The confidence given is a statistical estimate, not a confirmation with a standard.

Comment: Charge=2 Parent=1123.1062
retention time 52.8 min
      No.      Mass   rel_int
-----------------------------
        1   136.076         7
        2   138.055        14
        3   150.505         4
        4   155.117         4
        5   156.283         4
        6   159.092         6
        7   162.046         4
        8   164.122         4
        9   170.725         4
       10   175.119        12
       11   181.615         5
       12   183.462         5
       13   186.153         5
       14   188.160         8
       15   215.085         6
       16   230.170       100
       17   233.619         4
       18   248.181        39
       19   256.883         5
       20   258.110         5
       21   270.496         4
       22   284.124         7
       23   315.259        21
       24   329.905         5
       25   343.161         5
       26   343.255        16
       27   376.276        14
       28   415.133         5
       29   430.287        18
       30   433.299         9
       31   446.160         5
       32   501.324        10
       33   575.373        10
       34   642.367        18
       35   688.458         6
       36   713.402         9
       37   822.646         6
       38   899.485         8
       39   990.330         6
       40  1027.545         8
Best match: [+229.1629]-ISPDAWQVC[+57.0215]AEALAQK[+229.1629]
How sure: confident, 99%
Mods: a TMT 6/10/11-plex tag on the N-terminus, carbamidomethylation on C9 and a TMT 6/10/11-plex tag on K16
Intensity explained: 55%
Bond coverage: 9 of 15
Measured neutral mass: 2244.198 Da
Order taken from the database: P3-D4, V8-A12, A14-Q15
Ion assignments: 376.276 = y(1), 575.373 = y(3), 688.458 = y(4), 343.255 = b(1), 430.287 = b(2), 642.367 = b(4), 713.402 = b(5), 899.485 = b(6), 1027.545 = b(7), 315.259 = a(1), 284.124 = internal PDA, 159.092 = immonium W, 230.170 = cleaved tag

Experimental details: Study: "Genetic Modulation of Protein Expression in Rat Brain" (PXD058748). Derived from Rattus norvegicus. Conditions of this sample: material: whole brain. The peptides come from proteins digested with trypsin. The fragmentation method was HCD, and the measurements were made on Orbitrap Fusion.